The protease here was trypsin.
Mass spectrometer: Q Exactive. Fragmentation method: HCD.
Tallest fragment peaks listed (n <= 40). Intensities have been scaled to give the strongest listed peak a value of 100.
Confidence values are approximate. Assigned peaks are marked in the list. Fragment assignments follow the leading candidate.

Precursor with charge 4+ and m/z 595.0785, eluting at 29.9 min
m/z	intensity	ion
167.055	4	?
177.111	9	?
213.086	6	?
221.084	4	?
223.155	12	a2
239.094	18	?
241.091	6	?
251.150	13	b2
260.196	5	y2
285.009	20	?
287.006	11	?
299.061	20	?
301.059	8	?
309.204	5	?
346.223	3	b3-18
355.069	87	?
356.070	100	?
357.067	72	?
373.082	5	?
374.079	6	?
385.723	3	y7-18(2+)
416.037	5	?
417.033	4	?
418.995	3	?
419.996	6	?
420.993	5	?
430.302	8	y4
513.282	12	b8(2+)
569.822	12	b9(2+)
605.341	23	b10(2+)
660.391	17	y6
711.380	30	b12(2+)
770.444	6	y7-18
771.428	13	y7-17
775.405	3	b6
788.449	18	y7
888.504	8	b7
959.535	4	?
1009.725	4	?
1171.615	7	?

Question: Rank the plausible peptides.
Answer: HILFTYLHLAPDPAQTEGLLK
Confidence in the match: firm, 99%

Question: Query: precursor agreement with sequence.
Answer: The error is +0.3 ppm relative to the theoretical m/z of 595.0783.

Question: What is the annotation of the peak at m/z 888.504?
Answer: Peak at m/z 888.504, assigned b7: the first 7 residues (HILFTYL), charge 1+.

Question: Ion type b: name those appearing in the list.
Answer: b2, b6, b7, b8, b9, b10 and b12.

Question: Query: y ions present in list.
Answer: y2, y4, y6 and y7.